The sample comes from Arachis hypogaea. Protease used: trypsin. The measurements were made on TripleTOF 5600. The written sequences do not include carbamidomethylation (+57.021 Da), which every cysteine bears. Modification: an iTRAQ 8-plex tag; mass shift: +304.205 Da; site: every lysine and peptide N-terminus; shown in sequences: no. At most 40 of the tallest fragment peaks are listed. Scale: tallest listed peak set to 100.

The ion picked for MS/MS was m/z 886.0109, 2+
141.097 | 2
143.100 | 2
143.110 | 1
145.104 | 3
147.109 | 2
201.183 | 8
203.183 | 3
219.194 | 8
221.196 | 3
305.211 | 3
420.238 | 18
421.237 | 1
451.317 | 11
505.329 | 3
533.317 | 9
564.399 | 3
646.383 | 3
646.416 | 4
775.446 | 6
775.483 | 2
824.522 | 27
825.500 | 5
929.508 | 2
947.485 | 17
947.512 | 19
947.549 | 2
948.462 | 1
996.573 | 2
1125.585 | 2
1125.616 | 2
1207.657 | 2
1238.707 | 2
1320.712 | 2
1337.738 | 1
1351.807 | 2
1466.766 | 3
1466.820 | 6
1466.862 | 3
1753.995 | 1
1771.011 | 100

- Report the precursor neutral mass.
  Multiplying (m/z − 1.00728) by 2 gives a neutral mass of 1770.007 Da.

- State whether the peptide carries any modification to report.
  No, none.

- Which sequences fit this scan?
  DLLEGDPYLK (near certain)

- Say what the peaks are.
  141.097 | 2 unknown
143.100 | 2 unknown
143.110 | 1 unknown
145.104 | 3 unknown
147.109 | 2 unknown
201.183 | 8 unknown
203.183 | 3 unknown
219.194 | 8 unknown
221.196 | 3 unknown
305.211 | 3 unknown
420.238 | 18 b1
421.237 | 1 unknown
451.317 | 11 y1
505.329 | 3 a2
533.317 | 9 b2
564.399 | 3 y2
646.383 | 3 unknown
646.416 | 4 b3
775.446 | 6 b4
775.483 | 2 unknown
824.522 | 27 y4
825.500 | 5 unknown
929.508 | 2 b6-H2O
947.485 | 17 unknown
947.512 | 19 b6
947.549 | 2 unknown
948.462 | 1 unknown
996.573 | 2 y6
1125.585 | 2 unknown
1125.616 | 2 y7
1207.657 | 2 unknown
1238.707 | 2 y8
1320.712 | 2 b9
1337.738 | 1 unknown
1351.807 | 2 y9
1466.766 | 3 unknown
1466.820 | 6 unknown
1466.862 | 3 unknown
1753.995 | 1 unknown
1771.011 | 100 p

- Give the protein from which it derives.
  phosphoenolpyruvate carboxylase (Ahy_A07g037253, A0A445CI83), residues 898 to 907; number of other genes with the same peptide: 12.

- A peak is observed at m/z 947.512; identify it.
  Identity of m/z 947.512: b6 - the first 6 residues (DLLEGD), charge 1+.